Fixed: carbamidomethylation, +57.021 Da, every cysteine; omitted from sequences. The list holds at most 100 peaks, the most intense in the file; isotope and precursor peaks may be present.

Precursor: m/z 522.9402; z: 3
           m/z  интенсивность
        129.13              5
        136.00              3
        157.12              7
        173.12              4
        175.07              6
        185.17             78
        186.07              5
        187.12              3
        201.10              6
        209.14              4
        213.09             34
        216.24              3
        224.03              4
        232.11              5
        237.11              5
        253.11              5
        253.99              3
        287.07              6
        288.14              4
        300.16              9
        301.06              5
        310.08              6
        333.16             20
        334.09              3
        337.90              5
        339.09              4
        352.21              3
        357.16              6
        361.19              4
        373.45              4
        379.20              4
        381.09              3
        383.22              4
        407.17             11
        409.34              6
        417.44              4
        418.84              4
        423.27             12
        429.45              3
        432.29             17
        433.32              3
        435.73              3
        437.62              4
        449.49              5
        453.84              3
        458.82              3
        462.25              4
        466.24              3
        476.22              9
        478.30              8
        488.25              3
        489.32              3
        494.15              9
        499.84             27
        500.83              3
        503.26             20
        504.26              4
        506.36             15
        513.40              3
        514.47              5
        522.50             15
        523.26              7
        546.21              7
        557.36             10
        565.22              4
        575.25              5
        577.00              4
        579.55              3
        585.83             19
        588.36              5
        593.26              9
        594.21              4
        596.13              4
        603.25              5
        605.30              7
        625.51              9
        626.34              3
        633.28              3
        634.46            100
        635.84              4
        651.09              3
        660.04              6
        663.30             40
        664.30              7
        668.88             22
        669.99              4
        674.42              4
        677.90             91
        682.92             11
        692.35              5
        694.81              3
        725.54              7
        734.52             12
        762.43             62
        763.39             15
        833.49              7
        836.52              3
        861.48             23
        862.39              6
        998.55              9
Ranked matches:
- VLSPGDHVVCAVTGR (confident)
Mods: only the fixed ones | Formula: C66H111N21O21S | Calculated monoisotopic mass: 1565.7984 Da | Error: +0.2 ppm | Measured neutral mass: 1565.799 Da
Explained peaks: y1-H2O = 157.12; y1 = 175.07; a2 = 185.17; b2 = 213.09; y2 = 232.11; b3 = 300.16; y3 = 333.16; b4-H2O = 379.20; y4 = 432.29; y4 isotope = 433.32; y9++ = 499.84; y5 = 503.26; y5 isotope = 504.26; y10++ = 557.36; y11++ = 585.83; y12-H2O++ = 625.51; y12++ = 634.46; y6 = 663.30; y6 isotope = 664.30; y13++ = 677.90; y14++ = 734.52; y7 = 762.43; y7 isotope = 763.39; y8 = 861.48; y8 isotope = 862.39; y9 = 998.55

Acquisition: The study covers Rhizobium sp. Leaf68 and Sphingomonas sp. Leaf257. Proteins were subjected to digestion with trypsin. The measurements used Orbitrap Fusion as the mass spectrometer and HCD for fragmentation. Expect fragment mass errors of up to 0.5 m/z.